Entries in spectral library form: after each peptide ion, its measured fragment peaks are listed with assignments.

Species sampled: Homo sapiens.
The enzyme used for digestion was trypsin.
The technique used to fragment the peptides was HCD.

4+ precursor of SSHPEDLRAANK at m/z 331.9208
916.484 -> I=118 <y8>, 868.425 -> I=89
867.433 -> I=107, 787.442 -> I=150 <y7>
770.407 -> I=63, 753.390 -> I=78
672.414 -> I=92 <y6>, 566.219 -> I=78
544.317 -> I=102, 527.296 -> I=133
526.310 -> I=124, 517.297 -> I=94
516.220 -> I=144, 507.273 -> I=790 <y9²⁺>
498.761 -> I=123 <y9-NH3²⁺>, 498.208 -> I=143
489.757 -> I=64, 458.746 -> I=85 <y8²⁺>
434.217 -> I=63, 412.267 -> I=72 <LRAA internal>
394.224 -> I=68 <y7²⁺>, 387.187 -> I=96
386.203 -> I=111 <y4-NH3>, 384.203 -> I=55 <y10³⁺>
376.219 -> I=547, 342.130 -> I=243 <PED internal>
338.518 -> I=90 <y9³⁺>, 336.711 -> I=662 <y6²⁺>
328.197 -> I=66 <y6-NH3²⁺>, 294.118 -> I=60 <b3-H2O>
276.109 -> I=85, 275.171 -> I=371
266.125 -> I=275, 264.109 -> I=81
261.156 -> I=76 <y2>, 258.123 -> I=74
248.114 -> I=59, 233.165 -> I=151
227.102 -> I=134, 226.119 -> I=139
225.098 -> I=999, 218.150 -> I=250
208.072 -> I=292, 207.088 -> I=115
200.139 -> I=55, 199.108 -> I=193
197.103 -> I=249, 195.088 -> I=512
188.613 -> I=94, 179.093 -> I=105
178.061 -> I=129, 167.093 -> I=233
166.061 -> I=114, 159.077 -> I=169
152.082 -> I=115, 150.066 -> I=61
147.113 -> I=752 <y1>, 136.076 -> I=157
130.086 -> I=492 <y1-NH3>, 129.102 -> I=789 <y1-H2O>
122.071 -> I=95, 120.081 -> I=223
110.072 -> I=517 <imm. H>, 107.049 -> I=88
Match confidence: confident